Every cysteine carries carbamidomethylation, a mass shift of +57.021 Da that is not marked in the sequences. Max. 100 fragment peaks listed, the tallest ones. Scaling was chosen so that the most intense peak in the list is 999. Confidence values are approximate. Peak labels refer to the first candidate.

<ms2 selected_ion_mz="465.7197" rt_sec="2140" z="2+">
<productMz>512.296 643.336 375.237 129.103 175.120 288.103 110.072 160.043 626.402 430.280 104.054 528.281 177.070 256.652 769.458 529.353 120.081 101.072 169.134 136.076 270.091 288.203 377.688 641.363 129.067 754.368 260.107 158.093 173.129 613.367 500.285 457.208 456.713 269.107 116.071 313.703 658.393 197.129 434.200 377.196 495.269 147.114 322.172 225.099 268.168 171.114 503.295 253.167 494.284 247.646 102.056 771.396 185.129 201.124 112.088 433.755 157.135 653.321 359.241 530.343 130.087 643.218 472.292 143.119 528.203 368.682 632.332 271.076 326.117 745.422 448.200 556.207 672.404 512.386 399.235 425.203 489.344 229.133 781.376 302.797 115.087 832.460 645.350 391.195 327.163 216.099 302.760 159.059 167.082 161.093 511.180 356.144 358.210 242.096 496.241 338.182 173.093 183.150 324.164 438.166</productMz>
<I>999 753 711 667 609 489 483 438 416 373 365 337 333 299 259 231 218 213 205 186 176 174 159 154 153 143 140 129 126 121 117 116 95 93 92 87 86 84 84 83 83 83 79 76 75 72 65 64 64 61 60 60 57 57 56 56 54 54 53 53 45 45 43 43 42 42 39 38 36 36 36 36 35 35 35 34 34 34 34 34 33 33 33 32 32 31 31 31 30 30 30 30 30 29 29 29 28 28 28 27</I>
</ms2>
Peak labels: {"175.12": "y1 +R", "288.20": "y2 +L", "375.24": "y3 +S", "512.30": "y4 +H", "256.65": "y4(2+)", "643.34": "y5 +M", "322.17": "y5(2+)", "771.40": "y6 +Q", "160.04": "b1 +[+27.9949]-M", "288.10": "b2 +Q", "556.21": "b4 +MH", "158.09": "y1-NH3", "358.21": "y3-NH3", "494.28": "y4-H2O", "495.27": "y4-NH3", "247.65": "y4-H2O(2+)", "754.37": "y6-NH3", "377.20": "y6-H2O(2+)", "377.69": "y6-NH3(2+)", "270.09": "b2-H2O", "271.08": "b2-NH3", "260.11": "a2", "456.71": "precursor-H2O(2+)", "457.21": "precursor-NH3(2+)", "173.13": "SL-CO internal", "201.12": "SL internal", "225.10": "HS internal", "269.11": "MH internal", "338.18": "HSL internal", "101.07": "imm Q", "104.05": "imm M", "110.07": "imm H", "112.09": "imm R-NH3"}
Assignment: [+27.9949]-MQMHSLR (0.90)
Modified residues: formylation on the N-terminus | Matched intensity: 55% | Order taken from the database: none

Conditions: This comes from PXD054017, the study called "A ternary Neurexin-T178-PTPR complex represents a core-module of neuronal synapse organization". The study covers Mus musculus and Rattus norvegicus. Proteins were cut into peptides with trypsin. Fragmentation: HCD.